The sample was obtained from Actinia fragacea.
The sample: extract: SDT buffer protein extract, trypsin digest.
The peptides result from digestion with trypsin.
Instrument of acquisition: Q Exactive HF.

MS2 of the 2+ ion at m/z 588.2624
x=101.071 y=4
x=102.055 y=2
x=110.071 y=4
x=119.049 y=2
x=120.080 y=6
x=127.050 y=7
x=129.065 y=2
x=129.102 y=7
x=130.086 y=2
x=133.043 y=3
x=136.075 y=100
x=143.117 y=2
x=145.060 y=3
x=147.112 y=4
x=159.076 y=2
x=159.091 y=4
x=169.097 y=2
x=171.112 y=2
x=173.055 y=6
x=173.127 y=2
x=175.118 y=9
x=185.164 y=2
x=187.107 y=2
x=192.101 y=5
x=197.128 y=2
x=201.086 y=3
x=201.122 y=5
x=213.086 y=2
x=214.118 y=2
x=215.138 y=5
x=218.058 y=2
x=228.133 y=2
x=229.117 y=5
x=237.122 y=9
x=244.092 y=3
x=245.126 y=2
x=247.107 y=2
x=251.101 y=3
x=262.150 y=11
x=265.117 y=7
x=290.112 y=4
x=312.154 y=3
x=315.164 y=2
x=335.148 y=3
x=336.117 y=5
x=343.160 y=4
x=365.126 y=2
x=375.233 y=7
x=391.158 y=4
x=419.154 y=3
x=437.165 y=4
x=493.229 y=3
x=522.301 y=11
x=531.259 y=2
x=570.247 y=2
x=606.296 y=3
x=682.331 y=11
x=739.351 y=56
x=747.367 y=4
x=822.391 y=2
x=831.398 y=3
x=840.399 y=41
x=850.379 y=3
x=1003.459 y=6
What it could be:
- GDYTGC(cam)FLSR [high, 99%]
PTMs: carbamidomethylation on C6
Molecular formula: C50H74N14O17S
Protein: Uncharacterized protein LOC116288555 isoform X2 (LOC116288555, A0A6P8HF24)
Residues: 74-83
Residues the ladder does not order: G1-D2
Assignments: 136.075 (immonium Y) | 739.351 (y6) | 840.399 (y7) | 682.331 (y5) | 522.301 (y4) | 262.150 (y2) | 237.122 (int. YT-CO) | 175.118 (y1) | 265.117 (int. YT) | 375.233 (y3) | 173.055 (b2) | 1003.459 (y8) | 120.080 (immonium F) | 336.117 (b3) | 201.122 (int. LS) | 437.165 (b4) | 419.154 (b4-H2O) | 145.060 (a2) | 133.043 (immonium C(cam)) | 493.229 (y8-H2O²⁺) | 173.127 (int. LS-CO) | 218.058 (int. GC(cam)) | 822.391 (y7-H2O) | 247.107 (int. YT-H2O) | 365.126 (int. GC(cam)F) | 245.126 (y2-NH3) | 159.076 (int. TG)